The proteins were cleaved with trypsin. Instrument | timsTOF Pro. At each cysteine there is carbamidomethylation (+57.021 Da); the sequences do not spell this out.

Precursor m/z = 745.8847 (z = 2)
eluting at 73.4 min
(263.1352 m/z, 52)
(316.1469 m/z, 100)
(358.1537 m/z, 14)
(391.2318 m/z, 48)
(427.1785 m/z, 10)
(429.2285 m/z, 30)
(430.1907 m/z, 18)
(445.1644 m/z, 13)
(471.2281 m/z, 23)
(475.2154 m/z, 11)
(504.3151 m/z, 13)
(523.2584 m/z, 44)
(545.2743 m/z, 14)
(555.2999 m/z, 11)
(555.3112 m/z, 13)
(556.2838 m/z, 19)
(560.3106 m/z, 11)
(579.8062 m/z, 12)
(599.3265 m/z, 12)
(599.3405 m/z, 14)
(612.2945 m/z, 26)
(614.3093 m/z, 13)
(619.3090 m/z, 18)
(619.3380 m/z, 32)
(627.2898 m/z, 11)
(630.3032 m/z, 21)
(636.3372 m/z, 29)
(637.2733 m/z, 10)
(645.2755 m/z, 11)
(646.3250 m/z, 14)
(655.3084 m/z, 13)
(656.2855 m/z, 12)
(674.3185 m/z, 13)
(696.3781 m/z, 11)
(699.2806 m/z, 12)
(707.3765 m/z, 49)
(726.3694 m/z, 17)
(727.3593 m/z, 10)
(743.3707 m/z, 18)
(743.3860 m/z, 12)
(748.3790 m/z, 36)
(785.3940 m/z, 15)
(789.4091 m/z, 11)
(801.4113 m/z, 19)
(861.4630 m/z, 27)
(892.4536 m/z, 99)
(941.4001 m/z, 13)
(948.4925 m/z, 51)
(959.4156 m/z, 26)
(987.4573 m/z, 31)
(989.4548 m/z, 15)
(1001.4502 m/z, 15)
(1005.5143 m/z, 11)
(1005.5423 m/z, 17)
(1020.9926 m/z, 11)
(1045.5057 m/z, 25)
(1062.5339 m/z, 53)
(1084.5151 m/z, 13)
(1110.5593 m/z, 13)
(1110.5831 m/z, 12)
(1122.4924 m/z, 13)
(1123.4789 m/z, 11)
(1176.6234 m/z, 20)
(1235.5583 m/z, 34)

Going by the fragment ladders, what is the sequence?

The precursor is at m/z 745.8847, its charge is 2+, and its neutral mass is 1489.755 Da.

y ladder from the C-terminus, baseline water + proton = 19.018:
y2 263.1352: +244.1174 = perhaps F + P, or L/I + M (order unknown)
y3 391.2318: +128.0966 = K
y4 504.3151: +113.0833 = L/I
y5 619.3380: +115.0229 = D
y6 748.3790: +129.0410 = E
y7 861.4630: +113.0840 = L/I
y8 948.4925: +87.0295 = S
y9 1062.5339: +114.0414 = N
From the last y ion to the intact peptide (MH+): 428.23 = a gap, not read here

b ions read from the N-terminal end; the starting point is a proton (1.007):
b 316.1469: +315.1396 = perhaps E + W (order unknown)
b 429.2285: +113.0816 = L/I
b 630.3032: +201.0747 = perhaps N + S (order unknown)
b 743.3860: +113.0828 = L/I
b 987.4573: +244.0713 = perhaps D + E, or M(+15.99) + P (order unknown)

Combined: [315.1396]LNSLEDLK[244.1174]. These steps give only the mass of each gap. L is written for L/I.

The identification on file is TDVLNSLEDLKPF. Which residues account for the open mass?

- TDV: calculated 315.143, observed 315.1396
- PF: calculated 244.121, observed 244.1174
Its calculated mass is 1489.766 Da, and the precursor gives 1489.755.

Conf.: 99%
Fragment annotation:
263.1352,y2
316.1469,b3
391.2318,y3
429.2285,b4
504.3151,y4
523.2584,y9-NH3 2+
612.2945,b6-H2O
619.3380,y5
630.3032,b6
743.3860,b7
748.3790,y6
861.4630,y7
948.4925,y8
987.4573,b9
1045.5057,y9-NH3
1062.5339,y9